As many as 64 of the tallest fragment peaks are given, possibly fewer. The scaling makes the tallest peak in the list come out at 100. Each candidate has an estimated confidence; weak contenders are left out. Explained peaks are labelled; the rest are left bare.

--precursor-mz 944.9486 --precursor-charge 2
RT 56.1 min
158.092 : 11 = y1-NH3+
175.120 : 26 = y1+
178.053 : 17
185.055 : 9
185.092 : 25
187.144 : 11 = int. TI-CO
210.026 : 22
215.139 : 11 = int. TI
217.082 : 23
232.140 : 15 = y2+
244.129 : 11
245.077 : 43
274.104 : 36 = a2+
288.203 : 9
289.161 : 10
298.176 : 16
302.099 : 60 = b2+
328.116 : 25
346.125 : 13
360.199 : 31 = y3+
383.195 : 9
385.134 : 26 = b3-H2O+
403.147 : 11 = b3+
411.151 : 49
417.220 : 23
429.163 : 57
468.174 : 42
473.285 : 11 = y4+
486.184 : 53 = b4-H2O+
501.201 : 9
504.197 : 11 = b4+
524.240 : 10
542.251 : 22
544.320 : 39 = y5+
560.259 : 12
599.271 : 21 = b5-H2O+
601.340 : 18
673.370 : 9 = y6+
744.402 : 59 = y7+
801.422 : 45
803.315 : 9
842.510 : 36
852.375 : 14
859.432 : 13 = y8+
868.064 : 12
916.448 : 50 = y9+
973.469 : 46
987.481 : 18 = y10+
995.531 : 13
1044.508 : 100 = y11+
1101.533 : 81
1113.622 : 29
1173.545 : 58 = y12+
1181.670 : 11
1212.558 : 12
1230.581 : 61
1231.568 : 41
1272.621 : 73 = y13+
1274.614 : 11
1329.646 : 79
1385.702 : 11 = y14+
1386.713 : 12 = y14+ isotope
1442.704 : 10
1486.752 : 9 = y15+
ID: [+57.0215]-DETTIVEGAGDAEAIQGR (confidence 40%)
Measured neutral mass: 1887.883 Da

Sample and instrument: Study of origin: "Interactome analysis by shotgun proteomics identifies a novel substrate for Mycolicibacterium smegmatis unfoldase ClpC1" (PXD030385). The specimen is from Mycolicibacterium smegmatis MC2 155. Conditions of this sample: strain: MC2155; treatment: anti-FLAG co-immunoprecipitation. The protease here was trypsin. Data acquired on Q Exactive.